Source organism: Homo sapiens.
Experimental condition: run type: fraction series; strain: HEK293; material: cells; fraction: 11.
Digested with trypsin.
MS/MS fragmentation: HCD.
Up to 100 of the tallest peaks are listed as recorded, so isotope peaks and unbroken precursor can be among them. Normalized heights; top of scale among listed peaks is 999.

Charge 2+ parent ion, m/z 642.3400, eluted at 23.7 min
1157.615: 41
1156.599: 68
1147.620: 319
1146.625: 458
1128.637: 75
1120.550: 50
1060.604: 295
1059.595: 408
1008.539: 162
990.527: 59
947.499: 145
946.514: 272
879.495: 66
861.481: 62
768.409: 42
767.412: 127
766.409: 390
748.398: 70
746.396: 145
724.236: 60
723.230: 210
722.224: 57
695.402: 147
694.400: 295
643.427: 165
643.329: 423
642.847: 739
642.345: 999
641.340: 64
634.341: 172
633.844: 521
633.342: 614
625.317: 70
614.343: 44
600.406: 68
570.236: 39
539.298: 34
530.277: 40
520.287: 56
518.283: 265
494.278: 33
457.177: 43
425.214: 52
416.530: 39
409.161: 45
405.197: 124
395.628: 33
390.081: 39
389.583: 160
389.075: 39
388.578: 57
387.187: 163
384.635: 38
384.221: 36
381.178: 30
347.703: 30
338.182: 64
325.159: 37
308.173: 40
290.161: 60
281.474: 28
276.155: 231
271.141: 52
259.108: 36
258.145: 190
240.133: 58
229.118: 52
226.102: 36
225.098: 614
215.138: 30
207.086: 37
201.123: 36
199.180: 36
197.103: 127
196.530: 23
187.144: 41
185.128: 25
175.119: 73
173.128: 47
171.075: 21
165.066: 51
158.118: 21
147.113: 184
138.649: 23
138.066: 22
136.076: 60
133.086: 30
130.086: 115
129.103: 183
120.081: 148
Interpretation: HSLSLLDLEQ[+0.9840]K
Estimated confidence: good
Modifications: deamidation on Q10
Molecular formula: C56H94N14O20
Theoretical neutral mass: 1282.6769 Da
Precursor error: -8.9 ppm
Share of listed intensity explained: 70%
Bonds covered: 9 of 10
Measured neutral mass: 1282.665 Da
Assigned peaks: 129.10 [y1-H2O] | 130.09 [y1-NH3] | 147.11 [y1] | 173.13 [internal SL-CO] | 197.10 [a2] | 201.12 [internal SL] | 207.09 [b2-H2O] | 225.10 [b2] | 226.10 [b2 M+1] | 229.12 [internal LD] | 258.15 [y2-H2O] | 276.16 [y2] | 338.18 [b3] | 387.19 [y3-H2O] | 405.20 [y3] | 425.21 [b4] | 518.28 [y4] | 520.29 [b5-H2O] | 633.34 [precursor-H2O(2+)] | 633.84 [precursor-H2O(2+) M+1] | 634.34 [precursor-H2O(2+) M+2] | 642.35 [precursor(2+)] | 642.85 [precursor(2+) M+1] | 746.40 [y6] | 748.40 [b7-H2O] | 766.41 [b7] | 767.41 [b7 M+1] | 768.41 [b7 M+2] | 861.48 [b8-H2O] | 879.50 [b8] | 946.51 [y8] | 990.53 [b9-H2O] | 1008.54 [b9] | 1059.60 [y9] | 1060.60 [y9 M+1] | 1120.55 [b10-NH3] | 1146.63 [y10] | 1147.62 [y10 M+1]